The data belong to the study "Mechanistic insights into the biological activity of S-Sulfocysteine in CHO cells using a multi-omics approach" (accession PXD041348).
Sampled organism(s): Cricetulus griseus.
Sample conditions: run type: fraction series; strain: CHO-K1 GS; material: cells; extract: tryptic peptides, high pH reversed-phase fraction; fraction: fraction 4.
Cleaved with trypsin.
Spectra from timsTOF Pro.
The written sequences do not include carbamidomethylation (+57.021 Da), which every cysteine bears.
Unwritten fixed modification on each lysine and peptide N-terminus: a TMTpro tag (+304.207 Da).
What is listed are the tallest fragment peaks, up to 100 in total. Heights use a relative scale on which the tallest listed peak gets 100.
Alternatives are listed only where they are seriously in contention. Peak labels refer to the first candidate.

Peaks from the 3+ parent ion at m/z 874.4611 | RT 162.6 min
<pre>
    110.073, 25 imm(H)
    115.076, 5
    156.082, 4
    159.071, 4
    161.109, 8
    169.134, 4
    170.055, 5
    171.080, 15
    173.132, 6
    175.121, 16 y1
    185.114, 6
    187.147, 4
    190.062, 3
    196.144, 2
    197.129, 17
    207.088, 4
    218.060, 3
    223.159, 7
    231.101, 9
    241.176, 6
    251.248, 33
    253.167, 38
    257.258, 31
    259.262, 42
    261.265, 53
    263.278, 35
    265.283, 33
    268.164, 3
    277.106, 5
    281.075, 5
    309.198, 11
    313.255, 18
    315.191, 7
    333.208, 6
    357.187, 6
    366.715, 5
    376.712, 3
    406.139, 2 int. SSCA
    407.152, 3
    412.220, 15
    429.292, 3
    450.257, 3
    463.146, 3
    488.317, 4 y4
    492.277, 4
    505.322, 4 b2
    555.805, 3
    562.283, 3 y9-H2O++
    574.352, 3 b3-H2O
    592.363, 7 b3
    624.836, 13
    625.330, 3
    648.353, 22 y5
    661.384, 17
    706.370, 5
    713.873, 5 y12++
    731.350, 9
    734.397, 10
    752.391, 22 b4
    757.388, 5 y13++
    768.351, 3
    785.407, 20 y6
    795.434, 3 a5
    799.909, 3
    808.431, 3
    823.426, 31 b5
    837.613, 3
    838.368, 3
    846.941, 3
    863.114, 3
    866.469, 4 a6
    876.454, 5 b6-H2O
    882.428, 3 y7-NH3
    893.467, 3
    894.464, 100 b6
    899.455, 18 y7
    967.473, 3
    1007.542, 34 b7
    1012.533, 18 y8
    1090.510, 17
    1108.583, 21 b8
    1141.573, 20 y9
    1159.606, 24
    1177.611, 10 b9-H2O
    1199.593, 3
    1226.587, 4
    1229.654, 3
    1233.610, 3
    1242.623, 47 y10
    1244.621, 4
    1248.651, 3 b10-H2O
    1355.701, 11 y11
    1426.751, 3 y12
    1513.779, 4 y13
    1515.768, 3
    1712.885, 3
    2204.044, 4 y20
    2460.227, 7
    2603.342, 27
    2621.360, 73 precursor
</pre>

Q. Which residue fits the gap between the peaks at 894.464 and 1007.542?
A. The residue matching the gap of 113.078 is leucine or isoleucine (L/I), residue mass 113.084.

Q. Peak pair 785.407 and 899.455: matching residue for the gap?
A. The separation is 114.048, consistent with asparagine (N) at residue mass 114.043.

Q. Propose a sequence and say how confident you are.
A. LSSCAALTSALTELNHCLSLR
ID confidence: 99%

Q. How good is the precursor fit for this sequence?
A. The expected m/z is 874.4619, making the error -0.9 ppm.